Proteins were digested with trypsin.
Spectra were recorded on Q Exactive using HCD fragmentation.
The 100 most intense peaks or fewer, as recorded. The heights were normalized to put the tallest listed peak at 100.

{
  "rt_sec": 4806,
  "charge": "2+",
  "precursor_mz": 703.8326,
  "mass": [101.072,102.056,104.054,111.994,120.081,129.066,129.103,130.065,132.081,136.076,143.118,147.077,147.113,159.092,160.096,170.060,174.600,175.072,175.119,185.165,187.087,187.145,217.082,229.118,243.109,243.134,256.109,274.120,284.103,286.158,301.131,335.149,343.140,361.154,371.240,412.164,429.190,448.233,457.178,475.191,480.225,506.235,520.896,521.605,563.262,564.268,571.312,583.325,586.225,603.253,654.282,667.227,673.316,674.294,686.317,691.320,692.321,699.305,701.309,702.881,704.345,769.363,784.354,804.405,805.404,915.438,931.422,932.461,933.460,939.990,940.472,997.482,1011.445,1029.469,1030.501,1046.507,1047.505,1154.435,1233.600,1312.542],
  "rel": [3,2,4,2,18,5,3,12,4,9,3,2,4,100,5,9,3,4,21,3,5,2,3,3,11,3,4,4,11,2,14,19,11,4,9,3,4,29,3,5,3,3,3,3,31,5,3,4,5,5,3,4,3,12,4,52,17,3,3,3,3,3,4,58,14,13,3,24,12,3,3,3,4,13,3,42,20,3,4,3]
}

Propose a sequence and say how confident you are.
SSWNQLQDLC(+57.02)R [secure, 99%]

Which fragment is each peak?
mz,ion
175.119,y_1+
335.149,y_2+
448.233,y_3+
563.262,y_4+
691.320,y_5+
804.405,y_6+
932.461,y_7+
1046.507,y_8+
175.072,b_2+
361.154,b_3+
475.191,b_4+
603.253,b_5+
673.316,y_5-H2O+
674.294,y_5-NH3+
915.438,y_7-NH3+
343.140,b_3-H2O+
586.225,b_5-NH3+
699.305,b_6-NH3+
147.077,a_2+
229.118,internal-DL
243.109,internal-NQ
256.109,internal-SW-H2O
274.120,internal-SW
301.131,internal-WN
429.190,internal-WNQ
101.072,imm. Q
159.092,imm. W
160.096,imm. W isotope
564.268,y_4+ isotope
692.321,y_5+ isotope
805.404,y_6+ isotope
933.460,y_7+ isotope
1047.505,y_8+ isotope

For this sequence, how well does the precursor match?
Error +7.0 ppm vs. calculated m/z 703.8277.

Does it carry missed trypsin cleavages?
Zero.